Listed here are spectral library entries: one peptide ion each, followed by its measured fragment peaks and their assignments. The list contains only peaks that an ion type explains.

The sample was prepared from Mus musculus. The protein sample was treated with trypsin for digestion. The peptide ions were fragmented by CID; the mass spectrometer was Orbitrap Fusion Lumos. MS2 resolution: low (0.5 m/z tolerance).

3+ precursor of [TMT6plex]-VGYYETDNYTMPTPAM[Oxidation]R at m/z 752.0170
moz=344.7; i=131; ion=y6++
moz=410.3; i=44; ion=y7++
moz=490.3; i=208; ion=y4
moz=549.3; i=39; ion=b3
moz=667.7; i=469; ion=b9++
moz=670.3; i=34; ion=y6-H2O
moz=688.2; i=1000; ion=y6
moz=689.3; i=59; ion=y6 iso1
moz=707.5; i=74; ion=y12++
moz=709.3; i=534; ion=b10-H2O++
moz=712.3; i=32; ion=b4
moz=718.3; i=362; ion=b10++
moz=774.8; i=625; ion=b11-H2O++
moz=783.7; i=112; ion=b11++
moz=819.2; i=156; ion=y7
moz=820.1; i=24; ion=y7 iso1
moz=841.4; i=71; ion=b5
moz=920.4; i=206; ion=y8
moz=1057.5; i=65; ion=b7
moz=1334.5; i=41; ion=b9
moz=1435.7; i=52; ion=b10
moz=1566.9; i=131; ion=b11
Match probability: 99%

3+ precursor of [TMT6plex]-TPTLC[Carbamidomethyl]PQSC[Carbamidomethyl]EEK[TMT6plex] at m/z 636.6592
moz=331.2; i=78; ion=b1
moz=376.3; i=234; ion=y1
moz=377.3; i=59; ion=y1 iso1
moz=505.4; i=187; ion=y2 or y6++
moz=514.3; i=65; ion=b7++
moz=544.8; i=141; ion=y7-H2O++
moz=554.0; i=1000; ion=y7++
moz=557.6; i=170; ion=b8++
moz=642.2; i=99; ion=b4
moz=794.4; i=83; ion=y4
moz=795.3; i=41; ion=y4 iso1
moz=802.3; i=515; ion=b5
moz=803.3; i=322; ion=b5 iso1
moz=881.3; i=50; ion=y5
Match probability: 99%

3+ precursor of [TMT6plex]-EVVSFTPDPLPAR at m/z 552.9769
moz=175.0; i=25; ion=y1
moz=343.2; i=83; ion=y3
moz=383.3; i=1000; ion=y7++
moz=446.9; i=638; ion=b6++
moz=456.3; i=23; ion=y4
moz=507.3; i=42; ion=y9++
moz=546.9; i=652; ion=precursor-H2O+++
moz=644.3; i=54; ion=b4
moz=668.3; i=75; ion=y6
moz=765.3; i=480; ion=y7
moz=766.4; i=73; ion=y7 iso1
moz=791.5; i=186; ion=b5
moz=892.3; i=483; ion=b6
moz=893.5; i=82; ion=b6 iso1
Match probability: 99%

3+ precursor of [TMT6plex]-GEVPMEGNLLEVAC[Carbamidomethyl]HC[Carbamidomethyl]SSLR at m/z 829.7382
moz=416.0; i=88; ion=b2
moz=436.8; i=121; ion=b6++
moz=460.1; i=72; ion=y7++
moz=515.2; i=487; ion=b3
moz=516.2; i=85; ion=b3 iso1
moz=579.0; i=1000; ion=b9++
moz=622.2; i=139; ion=y5
moz=699.9; i=94; ion=b11++
moz=742.3; i=61; ion=y6-NH3
moz=743.2; i=212; ion=b5
moz=744.2; i=73; ion=b5 iso1
moz=759.1; i=200; ion=y6
moz=799.3; i=74; ion=y14-H2O++
moz=808.9; i=260; ion=y14++
moz=872.4; i=120; ion=b6
moz=919.3; i=195; ion=y7
moz=987.3; i=120; ion=y17++
moz=990.3; i=428; ion=y8
moz=991.4; i=250; ion=y8 iso1
moz=1043.4; i=303; ion=b8
moz=1044.3; i=143; ion=b8 iso1
moz=1057.0; i=114; ion=b17++
moz=1089.4; i=193; ion=y9
moz=1156.5; i=59; ion=b9
moz=1157.5; i=207; ion=b19++
moz=1218.3; i=140; ion=y10
moz=1398.7; i=78; ion=b11
Match probability: 99%